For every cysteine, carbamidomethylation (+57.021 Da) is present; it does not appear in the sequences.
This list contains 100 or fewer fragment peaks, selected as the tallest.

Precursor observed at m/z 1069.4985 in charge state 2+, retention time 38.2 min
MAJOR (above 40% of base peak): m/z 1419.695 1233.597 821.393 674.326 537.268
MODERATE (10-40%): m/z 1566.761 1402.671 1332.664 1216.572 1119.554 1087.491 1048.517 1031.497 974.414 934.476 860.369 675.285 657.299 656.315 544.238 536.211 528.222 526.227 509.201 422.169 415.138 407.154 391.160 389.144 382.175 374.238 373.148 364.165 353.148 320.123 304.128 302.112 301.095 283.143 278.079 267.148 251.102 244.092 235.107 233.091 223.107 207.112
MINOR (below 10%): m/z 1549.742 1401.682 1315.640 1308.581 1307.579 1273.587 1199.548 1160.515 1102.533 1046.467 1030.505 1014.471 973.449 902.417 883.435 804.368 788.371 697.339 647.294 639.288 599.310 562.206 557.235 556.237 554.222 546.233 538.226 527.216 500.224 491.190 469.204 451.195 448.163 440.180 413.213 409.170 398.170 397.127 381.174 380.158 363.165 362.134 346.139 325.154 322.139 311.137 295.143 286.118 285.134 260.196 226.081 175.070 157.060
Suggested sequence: YSSSFFSVNANLFHM(diox)NLK - fairly high, 90%
Modified residues: dioxidation on M15
Theoretical neutral mass: 2136.9939 Da
Backbone bonds with an ion: 13 of 17
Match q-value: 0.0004
Source protein: TonB-dependent receptor (Fjoh_1260, A5FKG9)
Residues: 672-689
Taxon: Flavobacterium johnsoniae
Fragment matches: SS-H2O internal = 157.060, SS internal = 175.070, SF-CO internal = 207.112, a(2) = 223.107, b(2)-H2O = 233.091, SF internal = 235.107, b(2) = 251.102, y(2) = 260.196, FF-CO internal = 267.148, M(diox)N internal = 278.079, FH internal = 285.134, FF internal = 295.143, HM(diox) internal = 301.095, SSF-H2O internal = 304.128, b(3)-H2O = 320.123, SSF internal = 322.139, SFF-H2O internal = 364.165, y(3) = 374.238, SFF internal = 382.175, M(diox)NL internal = 391.160, b(4)-H2O = 407.154, SSSF internal = 409.170, NANL internal = 413.213, HM(diox)N internal = 415.138, FHM(diox) internal = 448.163, SSFF internal = 469.204, HM(diox)NL internal = 528.222, y(4) = 537.268, b(5)-H2O = 554.222, FHM(diox)N internal = 562.206, y(5)-NH3 = 657.299, y(5) = 674.326, y(6)-NH3 = 804.368, y(6) = 821.393, y(7) = 934.476, y(8)-NH3 = 1031.497, y(8) = 1048.517, y(9)-NH3 = 1102.533, y(9) = 1119.554, y(10)-NH3 = 1216.572, y(10) = 1233.597, y(11)-NH3 = 1315.640, y(11) = 1332.664, y(12)-H2O = 1401.682, y(12)-NH3 = 1402.671, y(12) = 1419.695, y(13)-NH3 = 1549.742, y(13) = 1566.761

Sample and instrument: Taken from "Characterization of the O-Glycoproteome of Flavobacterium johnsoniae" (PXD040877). The sample analysed here came from Flavobacterium johnsoniae UW101. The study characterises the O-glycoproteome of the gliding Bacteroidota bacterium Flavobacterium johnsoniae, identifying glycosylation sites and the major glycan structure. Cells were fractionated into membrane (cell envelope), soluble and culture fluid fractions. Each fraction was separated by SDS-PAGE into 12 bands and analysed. The sample: strain: UW101; material: soluble fraction; extract: SDS-PAGE gel bands, trypsin digest. Digestion enzyme: trypsin. Instrument: Orbitrap Fusion Lumos.